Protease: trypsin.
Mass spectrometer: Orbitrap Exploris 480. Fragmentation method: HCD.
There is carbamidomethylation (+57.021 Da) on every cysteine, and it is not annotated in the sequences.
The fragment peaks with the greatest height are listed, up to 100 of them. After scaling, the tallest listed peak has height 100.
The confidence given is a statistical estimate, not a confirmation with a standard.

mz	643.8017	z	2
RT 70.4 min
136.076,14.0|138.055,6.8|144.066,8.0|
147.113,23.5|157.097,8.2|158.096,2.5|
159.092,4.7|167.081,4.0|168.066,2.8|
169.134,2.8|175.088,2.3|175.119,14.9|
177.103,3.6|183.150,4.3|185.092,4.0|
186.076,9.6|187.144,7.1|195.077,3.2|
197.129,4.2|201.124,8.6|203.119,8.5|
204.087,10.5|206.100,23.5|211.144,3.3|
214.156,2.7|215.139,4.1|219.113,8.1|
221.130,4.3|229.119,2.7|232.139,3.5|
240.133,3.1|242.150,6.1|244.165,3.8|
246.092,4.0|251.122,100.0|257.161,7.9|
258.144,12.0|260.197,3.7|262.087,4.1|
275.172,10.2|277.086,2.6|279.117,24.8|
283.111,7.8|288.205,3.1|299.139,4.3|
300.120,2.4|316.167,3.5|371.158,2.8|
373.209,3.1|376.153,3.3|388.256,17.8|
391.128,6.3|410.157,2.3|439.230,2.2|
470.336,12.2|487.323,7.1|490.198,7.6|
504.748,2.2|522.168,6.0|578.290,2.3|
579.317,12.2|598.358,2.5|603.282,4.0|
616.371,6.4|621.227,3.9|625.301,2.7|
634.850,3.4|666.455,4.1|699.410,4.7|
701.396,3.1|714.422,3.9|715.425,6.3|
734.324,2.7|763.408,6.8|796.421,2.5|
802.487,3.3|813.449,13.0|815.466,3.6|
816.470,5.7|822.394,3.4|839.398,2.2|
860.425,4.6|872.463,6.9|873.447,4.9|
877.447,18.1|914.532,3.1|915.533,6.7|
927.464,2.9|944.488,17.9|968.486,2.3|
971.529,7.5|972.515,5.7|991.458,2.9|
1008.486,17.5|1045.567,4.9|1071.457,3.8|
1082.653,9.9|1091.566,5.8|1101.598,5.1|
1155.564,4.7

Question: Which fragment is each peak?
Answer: y1 +K 147.11, y2 +Q 275.17, y3 +L 388.26, y4 +V 487.32, y5 +E 616.37, y6 +M[Oxidation] 763.41, y7 +N 877.45, y7^2 439.23, y8 +M 1008.49, y8^2 504.75, y9 +F 1155.56, y9^2 578.29, b2 +MF 279.12, b3 +M 410.16, y2-H2O 257.16, y2-NH3 258.14, y5-H2O 598.36, y6-CH4SO 699.41, y7-CH4SO 813.45, y7-NH3 860.43, y8-CH4SO 944.49, y8-NH3 991.46, y9-CH4SO 1091.57, a2 251.12, M[Oxidation]EV internal 376.15, NM[Oxidation]E internal 391.13, NM[Oxidation]EV internal 490.20, MNM[Oxidation]E internal 522.17

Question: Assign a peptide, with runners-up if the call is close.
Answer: MFMNM[Oxidation]EVLQK
Match probability: 0.99
Also possible: n/a

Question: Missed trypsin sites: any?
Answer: Zero missed sites.

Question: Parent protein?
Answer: Sex-specific storage-protein 2 (SP2, P20613), residues 169 to 178 (not unique: other genes encoding it, 1).